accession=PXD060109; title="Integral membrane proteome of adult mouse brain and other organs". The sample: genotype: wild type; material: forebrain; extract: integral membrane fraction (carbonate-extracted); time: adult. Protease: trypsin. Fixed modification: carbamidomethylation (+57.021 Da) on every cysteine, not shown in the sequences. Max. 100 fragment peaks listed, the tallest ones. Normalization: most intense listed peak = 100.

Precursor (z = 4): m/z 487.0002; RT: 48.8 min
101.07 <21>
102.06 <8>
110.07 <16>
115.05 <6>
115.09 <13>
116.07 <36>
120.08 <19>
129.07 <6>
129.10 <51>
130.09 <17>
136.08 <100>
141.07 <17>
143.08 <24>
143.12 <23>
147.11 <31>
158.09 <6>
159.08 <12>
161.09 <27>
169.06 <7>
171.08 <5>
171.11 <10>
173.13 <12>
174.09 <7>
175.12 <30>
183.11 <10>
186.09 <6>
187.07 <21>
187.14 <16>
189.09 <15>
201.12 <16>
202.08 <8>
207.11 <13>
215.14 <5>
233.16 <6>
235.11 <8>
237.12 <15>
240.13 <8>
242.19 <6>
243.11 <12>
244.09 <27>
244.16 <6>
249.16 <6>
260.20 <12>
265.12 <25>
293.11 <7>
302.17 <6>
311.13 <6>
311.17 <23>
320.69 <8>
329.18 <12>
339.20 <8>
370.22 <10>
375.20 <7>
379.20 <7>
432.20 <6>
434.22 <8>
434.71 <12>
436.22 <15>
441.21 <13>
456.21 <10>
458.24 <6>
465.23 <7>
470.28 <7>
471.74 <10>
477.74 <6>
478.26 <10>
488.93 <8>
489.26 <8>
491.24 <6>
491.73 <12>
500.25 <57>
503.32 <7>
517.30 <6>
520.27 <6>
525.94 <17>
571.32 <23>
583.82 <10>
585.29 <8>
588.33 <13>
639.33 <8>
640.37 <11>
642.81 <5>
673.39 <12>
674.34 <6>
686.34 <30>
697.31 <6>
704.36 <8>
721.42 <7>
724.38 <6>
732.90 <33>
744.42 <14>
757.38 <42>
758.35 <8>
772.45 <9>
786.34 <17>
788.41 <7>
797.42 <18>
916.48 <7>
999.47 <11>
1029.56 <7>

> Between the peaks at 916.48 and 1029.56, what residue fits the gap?
The gap comes to 113.08. The residue that fits is leucine or isoleucine (L/I), residue mass 113.08.

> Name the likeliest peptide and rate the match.
STYEGLQHLNKEQQAAK - confident

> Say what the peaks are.
101.07	Imm-Q
102.06	Imm-E
110.07	Imm-H
129.10	y1-H2O
130.09	y1-NH3
136.08	Imm-Y
147.11	y1
161.09	a2
171.08	b2-H2O
189.09	b2
201.12	y2-NH3
488.93	y13³⁺
500.25	internal NKEQ
583.82	y10²⁺
639.33	y11-NH3²⁺
724.38	y13-NH3²⁺
732.90	y13²⁺
788.41	y14-H2O²⁺
797.42	y14²⁺
916.48	y8
1029.56	y9

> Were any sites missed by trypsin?
missed=1; after K11.

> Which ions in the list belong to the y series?
y1, y8, y9, y10, y13 and y14.